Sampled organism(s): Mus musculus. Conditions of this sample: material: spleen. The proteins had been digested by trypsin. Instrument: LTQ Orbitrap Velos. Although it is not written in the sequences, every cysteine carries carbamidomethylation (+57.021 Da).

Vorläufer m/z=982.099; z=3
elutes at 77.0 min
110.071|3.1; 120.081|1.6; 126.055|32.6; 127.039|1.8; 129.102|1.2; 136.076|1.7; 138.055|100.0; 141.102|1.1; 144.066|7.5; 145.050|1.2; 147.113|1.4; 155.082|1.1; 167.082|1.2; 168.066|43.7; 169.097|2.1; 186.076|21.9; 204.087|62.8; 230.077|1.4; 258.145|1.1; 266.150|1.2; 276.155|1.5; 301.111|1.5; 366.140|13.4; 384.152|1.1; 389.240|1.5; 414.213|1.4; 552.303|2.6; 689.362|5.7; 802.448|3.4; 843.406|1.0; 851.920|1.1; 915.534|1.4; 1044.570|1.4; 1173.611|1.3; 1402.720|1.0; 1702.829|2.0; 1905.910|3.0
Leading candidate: DNATQEEILHYLEK with an N-glycan of about 1241 Da, composition not settled
Confidence in the match: highly likely, 90%
Lower-ranked matches: -
Observed mass: 2943.275 Da
Matched peaks: {"110.071": "imm. H", "129.102": "y1-H2O", "136.076": "imm. Y", "138.055": "HexNAc fragment", "144.066": "HexNAc fragment", "147.113": "y1", "168.066": "HexNAc-2H2O", "186.076": "HexNAc-H2O", "204.087": "HexNAc", "230.077": "b2", "258.145": "y2-H2O", "276.155": "y2", "301.111": "b3", "366.140": "HexHexNAc", "384.152": "b4-H2O", "389.240": "y3", "414.213": "internal-LHY", "552.303": "y4", "689.362": "y5", "802.448": "y6", "851.920": "Y0^2+", "915.534": "y7", "1044.570": "y8", "1173.611": "y9", "1402.720": "y11", "1702.829": "Y0", "1905.910": "Y1"}